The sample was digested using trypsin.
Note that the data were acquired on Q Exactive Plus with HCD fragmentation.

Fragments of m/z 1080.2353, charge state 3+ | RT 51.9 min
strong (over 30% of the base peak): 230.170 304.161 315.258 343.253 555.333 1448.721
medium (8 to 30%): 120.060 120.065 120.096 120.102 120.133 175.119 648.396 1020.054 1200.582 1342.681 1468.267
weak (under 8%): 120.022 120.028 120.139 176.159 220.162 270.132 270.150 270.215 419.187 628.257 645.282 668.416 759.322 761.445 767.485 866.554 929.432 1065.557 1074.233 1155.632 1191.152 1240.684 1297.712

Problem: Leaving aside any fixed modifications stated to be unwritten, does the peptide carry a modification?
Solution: Yes, the peptide bears a TMT 6/10/11-plex tag on the N-terminus.

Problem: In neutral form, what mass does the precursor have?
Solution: 3237.684 Da, calculated as (m/z − 1.00728) × 3.

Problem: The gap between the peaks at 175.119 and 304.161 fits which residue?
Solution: The distance between the peaks is 129.042, which fits the residue mass of glutamate (E), 129.043.

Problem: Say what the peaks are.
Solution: y_1 (175.12); y_2 (304.16); y_3 (419.19); y_5 (645.28); y_6 (759.32); y_8 (929.43); y_11 (1200.58); y_25²⁺ (1342.68); y_27²⁺ (1448.72); b_1 (343.25); b_3 (555.33); b_4 (668.42); b_5 (767.49); b_6 (866.55); b_10²⁺ (648.40); b_12²⁺ (761.45); b_17²⁺ (1020.05); b_20²⁺ (1155.63); b_21²⁺ (1191.15); b_22²⁺ (1240.68); b_23²⁺ (1297.71); b_26²⁺ (1468.27); y_5-NH3 (628.26); a_1 (315.26); prec-H2O³⁺ (1074.23); cleaved tag (230.17)

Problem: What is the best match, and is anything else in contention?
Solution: [TMT6plex]-LPDLVVATTRPETMLGDTAVAVNPEDER
P(correct): 99%

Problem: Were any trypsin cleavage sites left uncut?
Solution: Zero.